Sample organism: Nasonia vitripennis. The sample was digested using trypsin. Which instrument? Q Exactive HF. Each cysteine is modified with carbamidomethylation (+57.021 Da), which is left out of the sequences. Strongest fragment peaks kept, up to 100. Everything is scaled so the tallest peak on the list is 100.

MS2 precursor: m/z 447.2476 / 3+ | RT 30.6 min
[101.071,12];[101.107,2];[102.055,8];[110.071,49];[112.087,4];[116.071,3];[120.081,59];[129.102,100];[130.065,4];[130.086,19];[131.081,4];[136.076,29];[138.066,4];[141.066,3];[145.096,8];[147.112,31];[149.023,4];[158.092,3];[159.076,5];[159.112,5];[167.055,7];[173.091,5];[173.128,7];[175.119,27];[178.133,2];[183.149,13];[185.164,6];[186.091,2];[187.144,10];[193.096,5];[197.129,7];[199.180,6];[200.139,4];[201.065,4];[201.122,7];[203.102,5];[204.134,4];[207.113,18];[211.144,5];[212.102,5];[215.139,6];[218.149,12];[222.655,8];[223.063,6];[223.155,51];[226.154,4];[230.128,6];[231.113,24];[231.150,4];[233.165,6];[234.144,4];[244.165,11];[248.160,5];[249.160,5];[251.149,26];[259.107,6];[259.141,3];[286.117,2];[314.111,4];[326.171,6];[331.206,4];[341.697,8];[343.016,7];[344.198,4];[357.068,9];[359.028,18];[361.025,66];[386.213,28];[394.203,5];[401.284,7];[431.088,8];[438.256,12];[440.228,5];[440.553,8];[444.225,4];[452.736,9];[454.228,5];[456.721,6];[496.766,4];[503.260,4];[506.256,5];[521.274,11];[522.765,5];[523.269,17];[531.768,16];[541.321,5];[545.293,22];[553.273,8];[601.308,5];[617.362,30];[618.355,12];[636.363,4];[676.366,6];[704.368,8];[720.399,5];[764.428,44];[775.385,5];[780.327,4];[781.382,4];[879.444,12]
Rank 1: HIPLDQLHPNR (secure)
Calculated mass: 1338.7157 Da | Mass error: +4.0 ppm | Share of listed intensity explained: 29% | Backbone bonds with an ion: 8 of 10 | From protein: Methyltransferase domain-containing protein (A0A7M7QCV2) | Taxon: Nasonia vitripennis | Neutral mass: 1338.721 Da
Peak labels: Imm-Q (101.071), Imm-H (110.071), Imm-R-NH3 (112.087), y1-NH3 (158.092), y1 (175.119), a2 (223.155), b4^2 (231.150), b2 (251.149), int(PLD) (326.171), y3 (386.213), y7^2 (440.228), int(PLDQ) (454.228), y8^2 (496.766), y4-NH3 (506.256), y4 (523.269), y9^2 (545.293), y5 (636.363), b6 (704.368), y6 (764.428), y7 (879.444)